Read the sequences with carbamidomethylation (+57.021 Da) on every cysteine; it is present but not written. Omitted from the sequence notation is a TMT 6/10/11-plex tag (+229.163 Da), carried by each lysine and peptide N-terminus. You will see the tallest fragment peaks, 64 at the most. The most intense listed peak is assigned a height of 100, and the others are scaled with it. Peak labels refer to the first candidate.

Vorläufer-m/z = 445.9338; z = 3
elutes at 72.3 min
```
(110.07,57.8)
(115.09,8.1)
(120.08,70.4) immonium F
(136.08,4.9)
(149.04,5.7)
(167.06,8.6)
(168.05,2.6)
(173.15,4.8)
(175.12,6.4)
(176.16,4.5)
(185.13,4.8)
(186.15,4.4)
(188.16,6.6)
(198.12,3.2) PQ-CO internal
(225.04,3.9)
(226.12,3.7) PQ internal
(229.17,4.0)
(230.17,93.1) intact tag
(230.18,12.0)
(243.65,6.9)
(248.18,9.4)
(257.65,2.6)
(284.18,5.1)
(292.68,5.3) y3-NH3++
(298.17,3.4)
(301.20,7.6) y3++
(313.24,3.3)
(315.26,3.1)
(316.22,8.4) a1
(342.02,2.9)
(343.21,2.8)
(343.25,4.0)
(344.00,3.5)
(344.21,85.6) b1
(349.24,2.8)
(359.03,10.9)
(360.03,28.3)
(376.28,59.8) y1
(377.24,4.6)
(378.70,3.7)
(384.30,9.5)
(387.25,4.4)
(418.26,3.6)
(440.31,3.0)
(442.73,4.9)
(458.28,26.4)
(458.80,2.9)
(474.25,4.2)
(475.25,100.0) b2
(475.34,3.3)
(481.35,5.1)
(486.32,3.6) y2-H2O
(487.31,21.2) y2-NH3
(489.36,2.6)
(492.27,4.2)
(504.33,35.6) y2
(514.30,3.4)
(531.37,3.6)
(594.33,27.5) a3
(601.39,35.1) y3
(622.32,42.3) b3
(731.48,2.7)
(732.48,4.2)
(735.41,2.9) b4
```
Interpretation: NMFLPQK [near certain]
Theoretical neutral mass: 1334.7786 Da
Precursor mass error: +0.7 ppm
Explained intensity: 65%
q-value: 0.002
Observed mass: 1334.780 Da
Stretches of unproven order: none

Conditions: This one is from Homo sapiens. Cleaved with trypsin. Measured on Q Exactive HF (HCD).